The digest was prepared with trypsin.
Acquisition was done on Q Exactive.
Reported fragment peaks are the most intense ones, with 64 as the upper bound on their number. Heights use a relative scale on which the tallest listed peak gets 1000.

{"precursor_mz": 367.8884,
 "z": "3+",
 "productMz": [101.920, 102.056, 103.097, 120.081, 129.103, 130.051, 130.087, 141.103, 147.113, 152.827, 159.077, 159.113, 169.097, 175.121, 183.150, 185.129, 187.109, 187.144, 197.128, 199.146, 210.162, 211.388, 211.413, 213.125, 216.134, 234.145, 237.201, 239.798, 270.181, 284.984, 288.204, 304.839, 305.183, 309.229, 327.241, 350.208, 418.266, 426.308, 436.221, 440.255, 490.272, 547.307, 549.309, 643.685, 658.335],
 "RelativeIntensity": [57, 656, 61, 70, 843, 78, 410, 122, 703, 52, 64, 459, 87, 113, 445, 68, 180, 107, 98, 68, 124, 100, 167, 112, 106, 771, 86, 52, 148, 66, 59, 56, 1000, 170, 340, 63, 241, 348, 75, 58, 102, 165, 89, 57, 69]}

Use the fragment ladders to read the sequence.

Precursor m/z 367.8884 at 3+ works out to 1100.643 Da neutral mass.

y series, C-terminal end first, starting from the mass of water plus a proton (19.018):
y1 147.113: +128.095 = K
y2 234.145: +87.032 = S
y3 305.183: +71.038 = A
y4 418.266: +113.083 = L/I
y5 547.307: +129.041 = E
MH+ exceeds the last y ion by 554.34, corresponding to a gap of unknown composition

b series read N-terminus first; origin at a proton (1.007):
b ion 327.241: +326.234 = a gap of unknown composition
b ion 426.308: +99.067 = V

b 426.308 plus y 547.307 differs from the neutral mass plus two protons by 129.04 = E

From these steps alone: {326.234}VEELASK. L = Leu or Ile.

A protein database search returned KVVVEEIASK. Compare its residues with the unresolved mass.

- KVV: calculated 326.232, observed 326.234
Calculated mass 1100.644 Da; observed 1100.643 Da.

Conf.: secure
Assigned peaks: immonium E 102.056, y1-H2O 129.103, y1-NH3 130.087, y1 147.113, internal AS 159.077, internal IA 185.129, internal VV 199.146, b2-H2O 210.162, y2-H2O 216.134, y2 234.145, y3 305.183, b3-H2O 309.229, b3 327.241, y4 418.266, b4 426.308, y5 547.307